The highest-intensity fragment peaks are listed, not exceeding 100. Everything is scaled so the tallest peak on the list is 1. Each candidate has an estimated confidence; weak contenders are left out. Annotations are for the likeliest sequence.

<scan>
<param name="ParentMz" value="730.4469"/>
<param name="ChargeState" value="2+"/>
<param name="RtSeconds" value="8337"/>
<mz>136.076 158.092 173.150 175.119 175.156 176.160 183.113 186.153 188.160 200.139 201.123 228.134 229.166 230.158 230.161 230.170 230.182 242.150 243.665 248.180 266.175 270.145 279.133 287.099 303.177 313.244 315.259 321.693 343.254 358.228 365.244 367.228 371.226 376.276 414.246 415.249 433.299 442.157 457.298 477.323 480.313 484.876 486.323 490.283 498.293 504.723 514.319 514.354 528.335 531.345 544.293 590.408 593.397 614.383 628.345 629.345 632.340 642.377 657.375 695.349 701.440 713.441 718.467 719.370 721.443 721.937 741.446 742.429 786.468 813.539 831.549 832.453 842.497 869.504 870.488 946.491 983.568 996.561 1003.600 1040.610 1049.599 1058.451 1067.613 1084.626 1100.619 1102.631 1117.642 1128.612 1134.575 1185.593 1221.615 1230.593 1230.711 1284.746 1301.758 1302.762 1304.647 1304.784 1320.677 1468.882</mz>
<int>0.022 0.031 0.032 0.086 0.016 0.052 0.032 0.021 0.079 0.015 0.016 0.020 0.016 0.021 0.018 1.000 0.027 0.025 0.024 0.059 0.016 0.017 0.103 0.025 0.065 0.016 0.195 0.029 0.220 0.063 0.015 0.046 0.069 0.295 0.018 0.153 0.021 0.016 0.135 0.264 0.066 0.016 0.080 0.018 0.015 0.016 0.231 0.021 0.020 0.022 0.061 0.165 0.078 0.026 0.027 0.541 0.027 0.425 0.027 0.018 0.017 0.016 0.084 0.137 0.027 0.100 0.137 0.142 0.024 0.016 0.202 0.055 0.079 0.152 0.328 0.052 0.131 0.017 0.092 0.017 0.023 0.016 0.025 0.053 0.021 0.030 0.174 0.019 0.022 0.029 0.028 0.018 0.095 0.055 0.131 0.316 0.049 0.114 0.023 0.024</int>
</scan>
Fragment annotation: 376.276: y1, 477.323: y2, 590.408: y3, 718.467: y4, 831.549: y5, 1003.600: y7, 1117.642: y8, 343.254: b1, 457.298: b2, 514.319: b3, 629.345: b4, 742.429: b5, 870.488: b6, 983.568: b7, 1084.626: b8, 701.440: y4-NH3, 813.539: y5-H2O, 1100.619: y8-NH3, 315.259: a1, 486.323: a3, 842.497: a6, 721.443: prec-H2O²⁺, 721.937: prec-NH3²⁺, 242.150: LQ internal, 287.099: NGD internal, 230.170: tag ion
Likeliest peptide: (+229.16)-INGDLQITK(+229.16)
Reliability: 99%
Lower-ranked matches: nothing close
Theoretical neutral mass: 1458.8812 Da
Matched intensity: 55%
Source protein: Galectin-related protein (LGALSL, Q3ZCW2)
Precursor neutral mass: 1458.879 Da
Order not shown by the fragments: none

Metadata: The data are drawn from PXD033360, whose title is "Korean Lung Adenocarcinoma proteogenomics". The sample derives from Homo sapiens. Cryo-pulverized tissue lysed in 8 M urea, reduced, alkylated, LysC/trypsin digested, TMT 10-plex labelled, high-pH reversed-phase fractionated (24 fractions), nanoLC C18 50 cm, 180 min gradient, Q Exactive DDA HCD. Sample details: material: lung tissue; clinical group: never-smoker lung adenocarcinoma without EGFR or ALK alteration; extract: tryptic peptides, high-pH reversed-phase fraction, global proteome; fraction: 8. Enzyme used for proteolysis: trypsin. Fragmentation: HCD; instrument: Q Exactive.